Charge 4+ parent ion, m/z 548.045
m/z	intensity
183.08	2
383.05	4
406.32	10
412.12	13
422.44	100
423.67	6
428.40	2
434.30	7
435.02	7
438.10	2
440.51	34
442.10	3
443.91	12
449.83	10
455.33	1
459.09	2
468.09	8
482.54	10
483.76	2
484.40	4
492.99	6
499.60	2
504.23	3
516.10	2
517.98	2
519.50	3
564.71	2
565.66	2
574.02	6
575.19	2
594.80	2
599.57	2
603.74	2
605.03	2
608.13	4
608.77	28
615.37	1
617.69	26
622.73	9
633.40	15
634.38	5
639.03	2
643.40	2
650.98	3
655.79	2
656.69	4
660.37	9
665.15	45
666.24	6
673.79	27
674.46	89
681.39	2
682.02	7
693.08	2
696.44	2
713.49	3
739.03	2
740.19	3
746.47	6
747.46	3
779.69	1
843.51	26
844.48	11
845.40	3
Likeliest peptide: LSKTPRNHPDSIPIEKIDE
ID confidence: 99%
Molecular formula: C95H157N27O32; Calculated mass: 2188.1488 Da; Matched intensity: 54%; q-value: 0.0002; Taxon: Schizosaccharomyces pombe; Precursor neutral mass: 2188.151 Da; Order not shown by the fragments: L1-H8, P9-D10, K16-E19
Ion assignments: b(2)-H2O 183.08; b(11)+++ or b(4)-H2O 412.12; y(7)++ 422.44; b(12)+++ 449.83; b(8)++ 468.09; y(4) 504.23; b(10)++ 574.02; b(11)-H2O++ or b(11)-NH3++ 608.77; b(11)++ 617.69; y(5) 633.40; y(5) iso1 634.38; b(12)-H2O++ 665.15; b(12)++ 673.79; y(6) 746.47; y(6) iso1 747.46; y(7) 843.51; y(7) iso1 844.48

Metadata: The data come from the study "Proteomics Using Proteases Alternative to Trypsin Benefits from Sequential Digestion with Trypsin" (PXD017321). The sample was obtained from Schizosaccharomyces pombe OY26. Sample conditions: strain: oy26; material: whole cell lysate; extract: in-gel digest with GluC. Proteins were cut into peptides with Glu-C. Fragmentation by CID; spectra measured on LTQ Orbitrap Elite. Fragment masses are of low resolution, good to about 0.5 m/z.